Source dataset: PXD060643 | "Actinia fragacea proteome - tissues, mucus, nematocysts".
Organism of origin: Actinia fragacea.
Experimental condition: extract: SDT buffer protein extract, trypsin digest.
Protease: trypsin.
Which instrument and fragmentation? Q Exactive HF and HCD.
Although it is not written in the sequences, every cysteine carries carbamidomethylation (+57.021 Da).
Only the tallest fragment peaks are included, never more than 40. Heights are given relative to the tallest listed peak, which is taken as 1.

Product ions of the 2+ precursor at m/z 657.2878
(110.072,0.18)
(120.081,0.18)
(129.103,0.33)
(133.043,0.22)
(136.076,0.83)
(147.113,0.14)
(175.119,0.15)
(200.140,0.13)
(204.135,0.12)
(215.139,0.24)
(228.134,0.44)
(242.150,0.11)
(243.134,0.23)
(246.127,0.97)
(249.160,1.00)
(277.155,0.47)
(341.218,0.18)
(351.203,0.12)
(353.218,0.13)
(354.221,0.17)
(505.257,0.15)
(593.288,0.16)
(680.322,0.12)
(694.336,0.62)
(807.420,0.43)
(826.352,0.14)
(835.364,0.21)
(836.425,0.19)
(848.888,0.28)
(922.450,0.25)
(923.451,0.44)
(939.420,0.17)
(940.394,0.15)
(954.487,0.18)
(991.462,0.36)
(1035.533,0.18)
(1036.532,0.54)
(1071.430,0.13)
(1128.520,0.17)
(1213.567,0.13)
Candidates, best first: {"LEMNGTEFCGR": "likely"}
Ions assigned:
175.119 y1
826.352 y7
940.394 y8
1071.430 y9
243.134 b2
215.139 a2
120.081 Imm-F
133.043 Imm-C(cam)